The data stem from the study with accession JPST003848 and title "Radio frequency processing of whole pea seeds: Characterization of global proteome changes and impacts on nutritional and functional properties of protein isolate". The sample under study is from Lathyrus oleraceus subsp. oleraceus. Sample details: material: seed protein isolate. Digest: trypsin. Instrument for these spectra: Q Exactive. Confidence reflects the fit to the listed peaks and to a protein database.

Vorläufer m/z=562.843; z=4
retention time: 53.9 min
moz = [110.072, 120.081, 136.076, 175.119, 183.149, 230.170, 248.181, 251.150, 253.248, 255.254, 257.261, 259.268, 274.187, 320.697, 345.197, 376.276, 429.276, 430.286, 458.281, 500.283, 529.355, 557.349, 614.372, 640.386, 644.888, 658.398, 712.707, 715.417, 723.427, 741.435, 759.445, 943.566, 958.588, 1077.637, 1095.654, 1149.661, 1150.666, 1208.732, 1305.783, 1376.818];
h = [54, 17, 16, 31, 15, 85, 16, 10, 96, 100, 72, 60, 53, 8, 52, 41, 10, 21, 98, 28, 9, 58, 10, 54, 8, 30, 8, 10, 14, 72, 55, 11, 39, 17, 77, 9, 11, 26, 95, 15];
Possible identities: {"[TMT6plex]-DLVTTLAPLHTK[TMT6plex]PEVR": "99%"}
Bond coverage: 14 of 15 | Observed mass: 2247.343 Da
Fragment annotation:
110.072 → immonium H
175.119 → y1
230.170 → whole tag
251.150 → LH internal
274.187 → y2
345.197 → b1
429.276 → y5++
430.286 → a2
458.281 → b2
500.283 → y4
529.355 → a3
557.349 → b3
640.386 → b4-H2O
644.888 → y9-NH3++
658.398 → b4
741.435 → b5-H2O
759.445 → b5
943.566 → b7
958.588 → y6
1077.637 → y7-H2O
1095.654 → y7
1208.732 → y8
1305.783 → y9
1376.818 → y10